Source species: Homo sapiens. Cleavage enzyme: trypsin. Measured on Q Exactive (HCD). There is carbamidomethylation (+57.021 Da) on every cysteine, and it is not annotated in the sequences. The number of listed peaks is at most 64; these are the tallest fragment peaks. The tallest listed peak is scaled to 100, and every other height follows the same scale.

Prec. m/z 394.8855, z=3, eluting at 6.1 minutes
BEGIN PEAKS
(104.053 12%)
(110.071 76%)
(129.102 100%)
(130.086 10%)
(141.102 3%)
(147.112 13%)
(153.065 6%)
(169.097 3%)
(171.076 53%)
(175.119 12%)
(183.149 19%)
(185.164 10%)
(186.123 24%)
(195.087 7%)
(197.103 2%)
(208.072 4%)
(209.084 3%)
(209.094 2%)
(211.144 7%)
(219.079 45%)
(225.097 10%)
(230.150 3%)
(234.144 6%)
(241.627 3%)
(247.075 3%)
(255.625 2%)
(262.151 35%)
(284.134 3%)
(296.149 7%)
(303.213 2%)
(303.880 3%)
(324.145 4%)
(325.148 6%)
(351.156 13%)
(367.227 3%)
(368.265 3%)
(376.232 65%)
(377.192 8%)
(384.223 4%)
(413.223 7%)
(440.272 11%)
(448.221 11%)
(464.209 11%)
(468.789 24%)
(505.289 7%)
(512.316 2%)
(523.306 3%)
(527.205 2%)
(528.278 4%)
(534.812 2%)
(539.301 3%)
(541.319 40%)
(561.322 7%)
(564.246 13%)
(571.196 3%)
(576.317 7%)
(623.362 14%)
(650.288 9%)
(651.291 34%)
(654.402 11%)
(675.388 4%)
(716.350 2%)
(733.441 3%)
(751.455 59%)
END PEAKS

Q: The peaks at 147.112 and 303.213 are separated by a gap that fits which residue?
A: With a residue mass of 156.101, arginine (R) matches the gap of 156.101.

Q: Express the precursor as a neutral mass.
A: Taking the proton mass 1.00728 off the m/z and then multiplying by 3 gives 1181.635 Da.

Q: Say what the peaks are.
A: 147.112 [y_1], 303.213 [y_2], 440.272 [y_3], 541.319 [y_4], 654.402 [y_5], 751.455 [y_6], 376.232 [y_6²⁺], 468.789 [y_8²⁺], 247.075 [b_2], 129.102 [y_1-H2O], 130.086 [y_1-NH3], 523.306 [y_4-H2O], 733.441 [y_6-H2O], 367.227 [y_6-H2O²⁺], 219.079 [a_2], 183.149 [PI-CO internal], 186.123 [GK internal], 211.144 [PI internal], 104.053 [Imm-M], 110.071 [Imm-H]

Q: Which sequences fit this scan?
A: DMGKPITHRK
Chance of being right: 0.99
Other contenders: none

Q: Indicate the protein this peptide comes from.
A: Netrin-1 (NTN1, O95631), residues 390 to 399.

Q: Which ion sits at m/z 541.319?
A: m/z 541.319 = y_4; the last 4 residues (THRK), charge 1+.

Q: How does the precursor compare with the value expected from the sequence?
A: +0.6 ppm, based on a calculated m/z of 394.8852.